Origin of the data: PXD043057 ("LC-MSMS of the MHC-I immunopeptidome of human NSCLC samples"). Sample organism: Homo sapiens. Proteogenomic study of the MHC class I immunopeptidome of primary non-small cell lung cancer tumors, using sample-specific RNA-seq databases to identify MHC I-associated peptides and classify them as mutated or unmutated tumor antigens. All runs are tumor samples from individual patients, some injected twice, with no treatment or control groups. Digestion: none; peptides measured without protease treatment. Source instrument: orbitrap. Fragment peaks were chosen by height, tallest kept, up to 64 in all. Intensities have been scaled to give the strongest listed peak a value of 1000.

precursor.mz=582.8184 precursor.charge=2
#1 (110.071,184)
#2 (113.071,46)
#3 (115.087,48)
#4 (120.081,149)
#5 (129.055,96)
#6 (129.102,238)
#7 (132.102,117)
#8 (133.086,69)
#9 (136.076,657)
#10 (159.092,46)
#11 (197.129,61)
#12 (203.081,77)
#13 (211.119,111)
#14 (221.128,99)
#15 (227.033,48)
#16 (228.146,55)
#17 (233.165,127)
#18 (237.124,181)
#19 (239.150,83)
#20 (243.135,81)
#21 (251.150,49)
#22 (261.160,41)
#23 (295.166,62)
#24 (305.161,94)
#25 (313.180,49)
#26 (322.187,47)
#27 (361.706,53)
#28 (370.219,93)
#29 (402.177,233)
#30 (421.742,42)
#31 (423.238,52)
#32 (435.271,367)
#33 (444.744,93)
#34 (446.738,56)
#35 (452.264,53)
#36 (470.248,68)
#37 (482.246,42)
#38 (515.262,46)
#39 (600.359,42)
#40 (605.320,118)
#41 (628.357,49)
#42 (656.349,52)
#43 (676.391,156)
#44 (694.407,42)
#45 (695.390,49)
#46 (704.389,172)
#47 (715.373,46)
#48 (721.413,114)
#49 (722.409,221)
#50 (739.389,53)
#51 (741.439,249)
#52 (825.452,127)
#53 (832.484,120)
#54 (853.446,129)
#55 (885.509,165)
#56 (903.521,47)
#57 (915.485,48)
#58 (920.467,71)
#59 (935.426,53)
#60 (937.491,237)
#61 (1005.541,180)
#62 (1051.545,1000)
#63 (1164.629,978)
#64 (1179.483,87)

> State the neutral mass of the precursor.
1163.622 Da. Working: subtract the proton mass 1.00728 from the m/z, then multiply by 2.

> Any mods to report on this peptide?
Nope.

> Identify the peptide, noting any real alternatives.
ARNQLRMYL
Confidence: 99%

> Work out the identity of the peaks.
132.10 y1 | 136.08 imm(Y) | 211.12 b2-NH3 | 228.15 b2 | 295.17 y2 | 361.71 b6-NH3++ | 370.22 b6++ | 470.25 b4 | 695.39 y5 | 722.41 b6-NH3 | 853.45 b7-NH3 | 920.47 y7-NH3 | 937.49 y7 | 1164.63 parent